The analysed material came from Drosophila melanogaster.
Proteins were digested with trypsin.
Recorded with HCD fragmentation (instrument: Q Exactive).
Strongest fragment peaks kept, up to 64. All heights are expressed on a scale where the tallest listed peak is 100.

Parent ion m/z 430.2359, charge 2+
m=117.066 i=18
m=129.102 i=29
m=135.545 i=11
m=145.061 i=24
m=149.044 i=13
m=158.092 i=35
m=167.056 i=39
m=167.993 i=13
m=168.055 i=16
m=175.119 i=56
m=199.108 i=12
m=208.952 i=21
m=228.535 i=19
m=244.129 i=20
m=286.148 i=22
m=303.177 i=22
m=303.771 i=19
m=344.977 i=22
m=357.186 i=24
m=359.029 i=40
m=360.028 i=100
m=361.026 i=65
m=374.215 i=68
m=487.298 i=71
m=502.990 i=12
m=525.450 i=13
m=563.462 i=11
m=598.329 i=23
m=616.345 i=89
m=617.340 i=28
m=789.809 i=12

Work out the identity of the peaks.
a2 = 117.07; b2 = 145.06; y1-NH3 = 158.09; y1 = 175.12; b3 = 244.13; y3-NH3 = 286.15; y3 = 303.18; y4-NH3 = 357.19; y4 = 374.22; y5 = 487.30; y6-H2O = 598.33; y6 = 616.35

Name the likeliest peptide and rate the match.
{"SGVEIAGAR": "firm, 99%"}

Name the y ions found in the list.
y1, y3, y4, y5 and y6.

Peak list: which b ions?
b2 and b3.

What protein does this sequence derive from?
C-1-tetrahydrofolate synthase, cytoplasmic (pug, O96553), residues 192 to 200; the same sequence is also encoded elsewhere (other genes: 2).

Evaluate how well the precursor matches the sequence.
Taking 430.2352 as the calculated m/z, the error equals +1.5 ppm.